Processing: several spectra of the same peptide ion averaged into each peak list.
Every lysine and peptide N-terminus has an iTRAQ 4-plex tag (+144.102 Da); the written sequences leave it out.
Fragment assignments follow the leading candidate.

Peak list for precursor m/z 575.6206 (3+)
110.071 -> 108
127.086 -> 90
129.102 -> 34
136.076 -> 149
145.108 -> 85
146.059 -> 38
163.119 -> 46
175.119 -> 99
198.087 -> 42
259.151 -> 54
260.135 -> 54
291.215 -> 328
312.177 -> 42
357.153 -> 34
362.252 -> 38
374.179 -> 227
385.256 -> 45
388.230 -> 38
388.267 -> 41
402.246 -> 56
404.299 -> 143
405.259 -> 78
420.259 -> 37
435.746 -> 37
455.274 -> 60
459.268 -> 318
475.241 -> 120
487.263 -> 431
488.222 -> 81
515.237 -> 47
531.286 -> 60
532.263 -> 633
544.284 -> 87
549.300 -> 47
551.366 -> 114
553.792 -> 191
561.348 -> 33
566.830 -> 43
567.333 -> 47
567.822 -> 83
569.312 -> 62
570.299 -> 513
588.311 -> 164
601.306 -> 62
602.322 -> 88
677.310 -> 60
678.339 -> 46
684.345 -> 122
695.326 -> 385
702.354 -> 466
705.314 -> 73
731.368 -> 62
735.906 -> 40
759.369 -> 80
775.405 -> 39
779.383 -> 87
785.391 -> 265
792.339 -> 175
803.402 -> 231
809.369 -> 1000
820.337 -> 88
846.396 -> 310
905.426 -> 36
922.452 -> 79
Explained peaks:
175.119 y1
312.177 y2
475.241 y3
532.263 y4
695.326 y5
809.369 y6
922.452 y7
260.135 b1
374.179 b2
487.263 b3
588.311 b4
702.354 b5
803.402 b6
515.237 y4-NH3
792.339 y6-NH3
905.426 y7-NH3
357.153 b2-NH3
570.299 b4-H2O
684.345 b5-H2O
785.391 b6-H2O
459.268 a3
775.405 a6
110.071 imm H
136.076 imm Y
145.108 cleaved tag
Candidate: DNLTNTINYGYHR
Reliability: near certain, 99%
Modifications: only the fixed ones
Molecular formula: C72[13C]3H113N22[15N]O24
Calculated mass: 1723.8400 Da
Explained intensity: 66%
Backbone bonds with an ion: 12 of 12
Residues the ladder does not order: none

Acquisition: The sample material stems from Plasmodium falciparum. Ion dissociation was performed by HCD.